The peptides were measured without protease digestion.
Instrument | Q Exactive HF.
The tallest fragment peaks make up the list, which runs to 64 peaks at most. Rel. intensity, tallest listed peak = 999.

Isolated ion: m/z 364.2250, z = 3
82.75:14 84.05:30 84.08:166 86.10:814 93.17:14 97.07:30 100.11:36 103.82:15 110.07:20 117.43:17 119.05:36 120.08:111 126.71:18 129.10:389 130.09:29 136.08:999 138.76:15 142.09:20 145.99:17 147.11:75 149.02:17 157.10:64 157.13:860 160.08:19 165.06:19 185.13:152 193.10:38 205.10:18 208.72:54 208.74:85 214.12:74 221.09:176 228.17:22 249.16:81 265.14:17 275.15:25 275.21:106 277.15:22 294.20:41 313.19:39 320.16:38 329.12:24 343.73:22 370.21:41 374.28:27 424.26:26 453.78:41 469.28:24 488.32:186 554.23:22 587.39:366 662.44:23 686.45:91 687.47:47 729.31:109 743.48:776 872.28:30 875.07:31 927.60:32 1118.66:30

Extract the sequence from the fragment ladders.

The neutral mass is 1089.653 Da for the 3+ precursor at m/z 364.2250.

y ions read from the C-terminal end; the starting point is water plus a proton (19.018):
y1 147.11: +128.09 = K
y2 275.21: +128.10 = K
y3 374.28: +99.07 = V
y4 488.32: +114.04 = N
y5 587.39: +99.07 = V
y6 686.45: +99.06 = V
y7 743.48: +57.03 = G
Remaining mass between the last y ion and MH+: 347.18 = unidentified residues

Together the steps give <347.18>GVVNVKK, with each open stretch written as its mass.

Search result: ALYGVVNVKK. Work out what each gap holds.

ALY accounts for the 347.18 gap (calc. 347.185).
Its calculated mass is 1089.655 Da, and the precursor gives 1089.653.

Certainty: very high
Interpreted peaks: {"imm K-NH3": 84.08, "imm L/I": 86.10, "y1-H2O": 129.10, "y1-NH3": 130.09, "imm Y": 136.08, "y1": 147.11, "int. GV": 157.10, "a2": 157.13, "b2": 185.13, "int. YG-CO": 193.10, "int. VN": 214.12, "int. YG": 221.09, "int. VK": 228.17, "int. LY-CO": 249.16, "y2": 275.21, "int. LY": 277.15, "y5++": 294.20, "int. VVN": 313.19, "int. YGV": 320.16, "y6++": 343.73, "int. GVVN": 370.21, "y3": 374.28, "y8++": 453.78, "y4": 488.32, "y5": 587.39, "y6": 686.45, "y7": 743.48}